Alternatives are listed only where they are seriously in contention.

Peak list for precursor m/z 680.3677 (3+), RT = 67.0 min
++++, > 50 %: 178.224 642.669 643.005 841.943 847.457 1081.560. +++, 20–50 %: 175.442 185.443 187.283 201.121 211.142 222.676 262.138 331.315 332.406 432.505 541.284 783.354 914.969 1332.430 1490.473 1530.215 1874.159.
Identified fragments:
- y2, 262.138
- y7, 847.457
- y9, 1081.560
- y9(2+), 541.284
- y16(2+), 914.969
- y17(3+), 642.669
- b2, 211.142
- y17(3+) 13C, 643.005
Interpretation: LPFGEVTLTPHMLDLLDK
Assignment confidence: 60%
Close rivals: none found
Neutral mass: 2038.081 Da

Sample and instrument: The sample is from Mycolicibacterium smegmatis. The sample: material: cells; genotype: ApeB-FLAG; treatment: anhydrotetracycline induction; dose: 10 ng/mL anhydrotetracycline; time: stationary phase (24 h); medium: Middlebrook 7H9 with 0.2% glycerol and 0.05% Tween 80; extract: anti-FLAG immunoprecipitation eluate. Digestion was done with trypsin. Which instrument and fragmentation? Orbitrap Fusion Lumos and HCD.